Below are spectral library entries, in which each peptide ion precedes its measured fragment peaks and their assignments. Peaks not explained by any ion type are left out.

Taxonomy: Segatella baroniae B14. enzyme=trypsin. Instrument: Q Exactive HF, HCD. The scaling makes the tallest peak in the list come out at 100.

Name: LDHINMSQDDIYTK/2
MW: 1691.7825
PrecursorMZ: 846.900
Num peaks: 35
129.103 11 y1-H2O+
130.087 8 y1-NH3+
136.076 15 Imm-Y
147.113 13 y1+
223.156 12 internal-HI-CO
230.150 6 y2-H2O+
248.161 30 y2+
251.151 11 internal-HI
253.093 9 internal-DH
348.167 21 b3-H2O+
366.178 100 b3+
411.225 32 y3+
446.152 5 internal-SQDD
451.267 12 a4+
479.262 21 b4+
524.309 19 y4+
585.249 7 b10++
593.306 17 b5+
639.339 12 y5+
724.344 18 b6+
732.845 25 y12++
754.363 7 y6+
790.360 6 y13++
837.895 7 parent-H2O++
838.393 11 parent-NH3++
882.420 5 y7+
969.454 25 y8+
1054.464 8 b9+
1100.494 16 y9+
1152.473 5 b10-NH3+
1169.493 23 b10+
1197.516 7 y10-NH3+
1214.538 53 y10+
1282.578 14 b11+
1327.623 20 y11+
Conf.: 0.99

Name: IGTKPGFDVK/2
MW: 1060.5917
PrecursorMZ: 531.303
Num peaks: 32
74.061 4 Imm-T
84.081 25 Imm-K-NH3
86.097 38 Imm-L/I
129.102 100 y1-H2O+
130.086 18 y1-NH3+
143.118 3 a2+
147.113 36 y1+
171.113 10 b2+
212.139 14 internal-TK-H2O
228.170 6 y2-H2O+
230.150 16 internal-TK
246.181 54 y2+
269.161 9 internal-GTK-H2O
272.162 3 b3+
287.171 5 internal-GTK
302.149 3 internal-PGF
361.207 3 y3+
382.245 6 b4-H2O+
395.727 3 y7++
417.176 24 internal-PGFD
474.761 14 y9++
516.245 9 internal-PGFDV
522.299 4 parent-H2O++
565.299 3 y5+
644.340 4 y6-H2O+
662.351 55 y6+
790.444 5 y7+
798.416 4 b8-H2O+
816.426 16 b8+
891.496 3 y8+
915.496 3 b9+
948.515 8 y9+
Conf.: 0.99

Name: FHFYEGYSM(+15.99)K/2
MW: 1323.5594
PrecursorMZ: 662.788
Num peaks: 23
110.072 32 Imm-H
120.081 12 Imm-F
129.103 19 y1-H2O+
130.087 7 y1-NH3+
136.076 32 Imm-Y
147.113 12 y1+
257.140 30 a2+
285.135 100 b2+
293.112 7 internal-YE
294.149 6 y2+
317.182 8 y3-CH4SO+
381.180 9 y3+
432.204 29 b3+
537.268 9 y5-CH4SO+
557.255 17 y9-CH4SO++
589.254 11 y9++
601.267 8 y5+
630.789 7 parent-CH4SO++
666.309 8 y6-CH4SO+
730.309 6 y6+
829.374 19 y7-CH4SO+
976.443 42 y8-CH4SO+
1040.440 24 y8+
Conf.: 0.99

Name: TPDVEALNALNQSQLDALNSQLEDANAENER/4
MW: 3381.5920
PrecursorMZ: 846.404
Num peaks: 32
300.155 9 internal-VEA
413.200 9 b4+
418.205 19 y3+
441.198 8 internal-PDVE
542.247 13 b5+
547.246 25 y4+
613.283 24 b6+
618.284 30 y5+
625.315 10 internal-PDVEAL
708.357 10 b7-H2O+
726.367 27 b7+
732.327 51 y6+
803.363 45 y7+
840.411 32 b8+
893.437 11 b9-H2O+
894.424 18 b9-NH3+
901.369 8 y8-NH3+
911.447 50 b9+
918.391 75 y8+
1006.519 9 b10-H2O+
1007.510 12 b10-NH3+
1024.532 23 b10+
1029.425 13 y9-H2O+
1030.409 14 y9-NH3+
1047.433 100 y9+
1138.578 9 b11+
1160.517 60 y10+
1271.555 10 y11-NH3+
1288.578 12 y11+
1375.609 18 y12+
1472.632 8 y13-NH3+
1489.651 20 y13+
Conf.: 0.99

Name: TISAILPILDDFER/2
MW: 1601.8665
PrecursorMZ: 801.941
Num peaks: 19
175.119 6 y1+
187.144 22 a2+
215.139 13 b2+
272.161 9 internal-ISA
284.160 5 b3-H2O+
355.197 20 b4-H2O+
373.208 10 b4+
451.228 7 y3+
468.281 13 b5-H2O+
486.293 6 b5+
502.757 4 y8++
566.256 9 y4+
794.365 5 y6+
907.448 4 y7+
1004.505 100 y8+
1117.589 34 y9+
1230.674 11 y10+
1301.711 5 y11+
1388.740 19 y12+
Conf.: 0.99